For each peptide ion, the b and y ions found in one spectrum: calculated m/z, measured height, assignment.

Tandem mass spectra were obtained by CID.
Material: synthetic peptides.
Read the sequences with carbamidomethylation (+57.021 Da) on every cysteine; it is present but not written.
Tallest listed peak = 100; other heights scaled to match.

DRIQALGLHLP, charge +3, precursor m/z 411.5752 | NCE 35
116.071 1 y1
193.113 1 b3++
229.155 2 y2
240.152 1 y4++
257.143 6 b4++
268.663 9 y5++
272.135 1 b2
292.661 18 b5++
325.205 21 y6++
349.203 56 b6++
360.724 4 y7++
366.214 3 y3
377.714 20 b7++
385.219 3 b3
424.753 1 y8++
434.256 1 b8++
479.298 13 y4
481.295 2 y9++
502.785 5 b9++
513.278 6 b4
536.319 100 y5
559.327 5 b10++
559.346 5 y10++
584.315 44 b5
649.403 7 y6
697.399 3 b6
720.440 3 y7
754.421 1 b7

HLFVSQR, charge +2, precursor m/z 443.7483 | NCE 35
175.119 2 y1
245.143 1 y4++
249.147 1 b4++
251.150 54 b2
303.178 1 y2
356.692 1 b6++
375.219 1 y6++
390.210 5 y3
398.219 5 b3
489.278 16 y4
497.287 4 b4
584.319 1 b5
636.346 100 y5
712.378 2 b6
749.430 24 y6

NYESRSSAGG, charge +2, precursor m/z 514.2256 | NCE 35
204.098 14 y3
278.114 51 b2
291.130 3 y4
311.151 5 y7++
378.162 12 y5
407.156 64 b3
412.680 3 b7++
448.199 53 b8++
457.204 29 y9++
476.710 100 b9++
494.188 40 b4
534.263 27 y6
621.295 92 y7
650.289 19 b5
737.321 11 b6
750.338 80 y8
824.353 49 b7
895.390 53 b8
913.401 4 y9

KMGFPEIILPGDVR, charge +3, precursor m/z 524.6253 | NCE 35
159.086 1 b3++
175.119 1 y1
272.148 23 y5++
274.187 4 y2
281.146 1 b5++
317.164 1 b3
328.690 10 y6++
345.668 1 b6++
385.232 2 y7++
389.214 1 y3
402.210 3 b7++
441.774 1 y8++
446.236 4 y4
458.752 10 b8++
464.233 15 b4
506.295 4 y9++
515.294 100 b9++
543.289 77 y5
561.285 1 b5
563.820 4 b10++
592.331 3 b11++
649.844 3 b12++
656.373 10 y6
690.328 2 b6
722.387 1 y13++
769.457 3 y7
803.412 4 b7
882.541 1 y8
916.496 7 b8
1011.583 1 y9
1029.580 9 b9

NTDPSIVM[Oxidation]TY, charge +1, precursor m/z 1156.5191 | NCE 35
331.125 1 b3
428.178 1 b4
430.164 4 y3
515.210 1 b5
529.233 10 y4
628.294 25 b6
642.317 4 y5
727.362 60 b7
729.349 1 y6
826.401 100 y7
874.398 43 b8
941.428 26 y8
975.445 52 b9
1042.476 6 y9

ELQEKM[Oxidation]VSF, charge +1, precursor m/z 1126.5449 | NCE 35
352.187 1 y3
371.193 3 b3
499.222 5 y4
500.235 13 b4
627.317 17 y5
628.330 18 b5
756.360 15 y6
775.365 32 b6
874.434 100 b7
884.418 7 y7
961.466 46 b8
997.502 7 y8

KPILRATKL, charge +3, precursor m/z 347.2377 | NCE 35
132.102 2 y1
181.126 1 y3++
216.644 1 y4++
226.155 1 b2
260.197 1 y2
304.716 3 b5++
339.239 1 b3
340.234 1 b6++
351.237 1 y6++
361.245 1 y3
390.758 9 b7++
407.779 4 y7++
432.282 1 y4
452.323 1 b4
456.305 100 y8++
588.383 1 y5
701.467 1 y6
780.509 1 b7
814.551 1 y7

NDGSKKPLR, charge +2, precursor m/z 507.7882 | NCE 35
175.119 17 y1
230.077 6 b2
257.179 4 y4++
287.099 4 b3
288.203 6 y2
321.227 3 y5++
364.190 4 b7++
374.131 9 b4
385.256 38 y3
393.253 100 y7++
420.732 4 b8++
450.767 16 y8++
502.226 12 b5
513.351 16 y4
630.321 9 b6
641.446 11 y5
727.373 15 b7
728.478 11 y6
785.499 8 y7
840.457 21 b8
900.526 1 y8